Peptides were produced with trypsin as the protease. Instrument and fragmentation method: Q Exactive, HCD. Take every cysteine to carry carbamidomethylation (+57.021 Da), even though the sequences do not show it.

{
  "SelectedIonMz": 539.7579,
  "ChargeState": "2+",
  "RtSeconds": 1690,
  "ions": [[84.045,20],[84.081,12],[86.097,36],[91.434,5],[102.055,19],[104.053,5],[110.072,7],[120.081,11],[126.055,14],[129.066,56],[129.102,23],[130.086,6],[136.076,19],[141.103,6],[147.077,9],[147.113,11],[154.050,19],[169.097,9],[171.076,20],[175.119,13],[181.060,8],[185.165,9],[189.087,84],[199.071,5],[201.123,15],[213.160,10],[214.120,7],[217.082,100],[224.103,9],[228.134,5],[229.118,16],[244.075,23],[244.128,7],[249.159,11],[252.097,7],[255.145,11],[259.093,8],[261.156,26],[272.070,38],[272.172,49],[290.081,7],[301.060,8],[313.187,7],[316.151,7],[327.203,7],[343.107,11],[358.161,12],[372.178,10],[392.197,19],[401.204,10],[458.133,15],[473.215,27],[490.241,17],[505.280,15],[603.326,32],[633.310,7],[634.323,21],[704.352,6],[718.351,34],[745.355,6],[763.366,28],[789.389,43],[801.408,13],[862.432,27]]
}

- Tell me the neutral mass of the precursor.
  1077.501 Da, from (m/z − 1.00728) × 2.

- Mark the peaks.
  m/z 147.113: y1 +K
m/z 261.156: y2 +N
m/z 392.197: y3 +M
m/z 505.280: y4 +L
m/z 634.323: y5 +E
m/z 763.366: y6 +E
m/z 862.432: y7 +V
m/z 217.082: b2 +SE
m/z 316.151: b3 +V
m/z 129.102: y1-H2O
m/z 130.086: y1-NH3
m/z 244.128: y2-NH3
m/z 745.355: y6-H2O
m/z 199.071: b2-H2O
m/z 189.087: a2
m/z 358.161: EVE internal
m/z 372.178: EEL internal
m/z 84.045: immonium E-H2O
m/z 84.081: immonium K-NH3
m/z 86.097: immonium L/I
m/z 102.055: immonium E
m/z 104.053: immonium M

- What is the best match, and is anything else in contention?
  SEVEELMNK, probability 99%

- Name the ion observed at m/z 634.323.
  The m/z 634.323 peak is y5, meaning the last 5 residues (ELMNK), charge 1+.

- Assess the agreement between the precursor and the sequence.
  0.0 ppm, based on a calculated m/z of 539.7579.

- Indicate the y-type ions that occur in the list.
  y1, y2, y3, y4, y5, y6 and y7.

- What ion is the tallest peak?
  The identity of the m/z 217.082 peak is b2: the first 2 residues (SE), charge 1+.